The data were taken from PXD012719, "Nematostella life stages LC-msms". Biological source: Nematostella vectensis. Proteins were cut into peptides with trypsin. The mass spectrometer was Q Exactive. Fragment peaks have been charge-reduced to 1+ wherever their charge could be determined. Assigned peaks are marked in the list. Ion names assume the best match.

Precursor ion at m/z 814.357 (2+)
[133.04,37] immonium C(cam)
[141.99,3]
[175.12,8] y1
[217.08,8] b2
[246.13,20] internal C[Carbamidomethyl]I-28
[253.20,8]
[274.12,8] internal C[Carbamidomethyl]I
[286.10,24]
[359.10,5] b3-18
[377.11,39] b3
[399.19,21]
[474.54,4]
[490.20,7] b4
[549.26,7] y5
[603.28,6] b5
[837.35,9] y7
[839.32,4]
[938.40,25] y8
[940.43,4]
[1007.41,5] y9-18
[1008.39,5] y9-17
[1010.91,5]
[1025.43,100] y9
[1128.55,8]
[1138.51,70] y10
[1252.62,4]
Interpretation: TDC[Carbamidomethyl]ILSTC[Carbamidomethyl]QASSER
Estimated confidence: near certain, 99%
Competing matches: none close
Mods: carbamidomethylation on C3 and carbamidomethylation on C8 | Chemical formula: C62H106N20O27S2 | Intensity explained: 80% | Bonds covered: 8 of 13 | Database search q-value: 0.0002 | Organism: Nematostella vectensis | Observed mass: 1626.699 Da | Residues whose order the peaks leave open: T1-D2, C8-Q9, A10-E13